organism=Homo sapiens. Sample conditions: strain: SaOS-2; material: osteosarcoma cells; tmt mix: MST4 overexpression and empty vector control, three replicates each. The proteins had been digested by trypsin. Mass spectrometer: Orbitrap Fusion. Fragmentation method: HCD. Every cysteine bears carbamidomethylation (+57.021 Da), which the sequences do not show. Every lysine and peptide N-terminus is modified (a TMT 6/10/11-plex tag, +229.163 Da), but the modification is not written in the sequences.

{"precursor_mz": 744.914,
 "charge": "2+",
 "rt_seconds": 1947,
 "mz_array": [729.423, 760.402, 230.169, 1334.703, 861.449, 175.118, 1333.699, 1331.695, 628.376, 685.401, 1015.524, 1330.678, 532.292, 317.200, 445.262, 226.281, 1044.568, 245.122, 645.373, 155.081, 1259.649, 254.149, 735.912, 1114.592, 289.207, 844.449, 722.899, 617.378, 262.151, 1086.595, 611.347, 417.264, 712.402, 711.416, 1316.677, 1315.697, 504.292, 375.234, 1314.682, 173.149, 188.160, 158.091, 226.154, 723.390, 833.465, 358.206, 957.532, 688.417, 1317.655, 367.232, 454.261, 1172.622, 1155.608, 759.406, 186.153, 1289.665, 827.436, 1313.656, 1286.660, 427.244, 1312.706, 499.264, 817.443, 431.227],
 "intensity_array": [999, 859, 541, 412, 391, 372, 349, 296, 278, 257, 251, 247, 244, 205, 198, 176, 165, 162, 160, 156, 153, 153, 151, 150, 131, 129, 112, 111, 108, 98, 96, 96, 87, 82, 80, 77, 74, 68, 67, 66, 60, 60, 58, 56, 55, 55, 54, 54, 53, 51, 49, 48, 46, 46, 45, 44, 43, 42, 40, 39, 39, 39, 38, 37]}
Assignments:
y1	175.118
y2	262.151
y3	375.234
y6	628.376
y7	729.423
y8	844.449
y9	957.532
y10	1044.568
y11	1172.622
b1	317.200
b2	445.262
b3	532.292
b4	645.373
b5	760.402
b6	861.449
b8	1015.524
b9	1114.592
y1-NH3	158.091
y2-NH3	245.122
y3-NH3	358.206
y6-NH3	611.347
y7-H2O	711.416
y7-NH3	712.402
y11-NH3	1155.608
b2-H2O	427.244
a1	289.207
a2	417.264
a3	504.292
a4	617.378
a9	1086.595
p-H2O^2	735.912
int(PG)	155.081
int(PGV)	254.149
int(PGVI)	367.232
int(PGVIS)	454.261
cleaved tag	230.169
Assignment: SQSIDTPGVISR (0.99)
Modified residues: only the fixed ones | Theoretical neutral mass: 1487.8147 Da | Intensity explained: 69% | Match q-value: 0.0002